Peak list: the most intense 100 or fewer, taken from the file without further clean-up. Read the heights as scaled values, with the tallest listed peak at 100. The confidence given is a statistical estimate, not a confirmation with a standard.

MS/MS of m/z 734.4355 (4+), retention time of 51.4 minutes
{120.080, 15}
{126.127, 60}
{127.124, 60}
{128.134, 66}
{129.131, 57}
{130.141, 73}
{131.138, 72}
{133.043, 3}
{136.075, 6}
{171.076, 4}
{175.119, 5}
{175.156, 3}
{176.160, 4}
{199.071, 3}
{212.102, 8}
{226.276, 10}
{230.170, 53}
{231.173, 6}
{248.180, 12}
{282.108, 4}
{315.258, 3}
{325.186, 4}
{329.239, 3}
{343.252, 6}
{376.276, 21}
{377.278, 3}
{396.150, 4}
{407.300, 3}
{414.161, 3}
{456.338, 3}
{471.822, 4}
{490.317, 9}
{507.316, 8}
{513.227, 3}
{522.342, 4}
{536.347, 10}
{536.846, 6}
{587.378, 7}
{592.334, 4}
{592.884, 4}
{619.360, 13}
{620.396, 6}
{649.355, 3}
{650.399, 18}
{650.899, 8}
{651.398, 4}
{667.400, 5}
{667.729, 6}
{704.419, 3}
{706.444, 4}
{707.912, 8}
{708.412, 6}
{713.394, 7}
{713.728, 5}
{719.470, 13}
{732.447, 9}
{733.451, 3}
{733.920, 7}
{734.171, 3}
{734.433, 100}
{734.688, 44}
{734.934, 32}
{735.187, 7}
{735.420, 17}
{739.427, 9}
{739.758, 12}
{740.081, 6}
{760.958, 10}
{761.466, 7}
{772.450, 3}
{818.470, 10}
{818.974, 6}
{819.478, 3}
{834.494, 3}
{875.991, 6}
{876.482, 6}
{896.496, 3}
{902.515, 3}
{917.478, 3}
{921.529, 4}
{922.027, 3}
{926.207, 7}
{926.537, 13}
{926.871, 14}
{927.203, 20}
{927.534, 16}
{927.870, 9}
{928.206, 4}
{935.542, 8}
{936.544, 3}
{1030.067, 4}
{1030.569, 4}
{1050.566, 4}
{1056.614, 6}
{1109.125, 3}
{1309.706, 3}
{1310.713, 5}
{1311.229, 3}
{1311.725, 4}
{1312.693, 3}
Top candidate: [TMT6plex]-IIK[TMT6plex]EEIN[Deamidated]DIK[TMT6plex]DTDVIMK[TMT6plex] (99%)
Elemental formula: C120[13C]16H232N24[15N]4O39S
Calculated monoisotopic mass: 2933.7170 Da
Precursor mass error: -1.4 ppm
Intensity explained: 72%
Backbone bonds with an ion: 16 of 16
Protein match: Cyclic GMP-AMP synthase (CGAS, Q8N884)
Observed mass: 2933.713 Da
Order taken from the database: none
Fragment matches:
prec^4	734.433
tag reporter	130.141
tag reporter	131.138
tag reporter	128.134
tag reporter	126.127
tag reporter	127.124
tag reporter	129.131
tag ion	230.170
prec^4 iso1	734.688
prec^4 iso2	734.934
y1	376.276
b7^2	650.399
y4	719.470
b13^3 iso1	739.758
b5^2	536.347
y9^2	760.958
y10^2	818.470
b13^3	739.427
b7^2 iso1	650.899
b8^2	707.912
y2	507.316
y6	935.542
prec^4 iso3	735.187
y9^2 iso1	761.466
y10^2 iso1	818.974
b11^3 iso1	667.729
b8^2 iso1	708.412
tag ion iso1	231.173
y3	620.396
y11^2	875.991
b1	343.252
b5^2 iso1	536.846
b11^3	667.400
y7	1050.566
b6^2	592.884
b7^2 iso2	651.398
b4^2	471.822
a1	315.258
y5	834.494
y6 iso1	936.544
y1 iso1	377.278
b14^3	772.450
b2	456.338
b3^2	407.300
y8^2	704.419
y10^2 iso2	819.478

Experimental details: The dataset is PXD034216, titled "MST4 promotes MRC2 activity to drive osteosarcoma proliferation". This one is from Homo sapiens. Experimental condition: strain: SaOS-2; material: osteosarcoma cells; tmt mix: MST4 overexpression and empty vector control, three replicates each. The proteins were cleaved with trypsin. Spectra were acquired by HCD fragmentation; the instrument was Orbitrap Fusion.